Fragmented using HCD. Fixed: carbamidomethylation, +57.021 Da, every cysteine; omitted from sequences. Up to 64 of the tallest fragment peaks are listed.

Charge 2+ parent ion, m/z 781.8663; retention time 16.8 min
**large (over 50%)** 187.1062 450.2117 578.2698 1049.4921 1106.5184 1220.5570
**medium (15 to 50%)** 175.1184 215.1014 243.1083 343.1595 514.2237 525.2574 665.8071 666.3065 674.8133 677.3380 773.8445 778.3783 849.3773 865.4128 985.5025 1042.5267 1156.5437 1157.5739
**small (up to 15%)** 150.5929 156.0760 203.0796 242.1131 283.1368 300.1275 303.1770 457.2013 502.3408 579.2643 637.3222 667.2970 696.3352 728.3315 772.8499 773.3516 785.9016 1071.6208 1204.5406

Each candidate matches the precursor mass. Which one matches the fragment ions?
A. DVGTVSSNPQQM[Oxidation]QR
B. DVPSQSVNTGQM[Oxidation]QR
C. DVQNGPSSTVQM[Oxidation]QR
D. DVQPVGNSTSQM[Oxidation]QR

Option: C; peptide: DVQNGPSSTVQM[Oxidation]QR. Matched b and y ions: 6 for A, 6 for B, 16 for C and 8 for D.

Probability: 99%
Peaks accounted for: 175.1184 y(1), 187.1062 a(2), 215.1014 b(2), 242.1131 int. GPS, 243.1083 int. QN, 300.1275 int. QNG, 303.1770 y(2), 343.1595 b(3), 450.2117 y(3), 457.2013 b(4), 514.2237 b(5), 525.2574 y(9)^2, 578.2698 y(4), 665.8071 y(12)-18^2, 666.3065 y(12)-17^2, 674.8133 y(12)^2, 677.3380 y(5), 772.8499 prec-18^2, 773.3516 prec-17^2, 778.3783 y(6), 865.4128 y(7), 985.5025 y(9)-64, 1042.5267 y(10)-64, 1049.4921 y(9), 1106.5184 y(10), 1220.5570 y(11)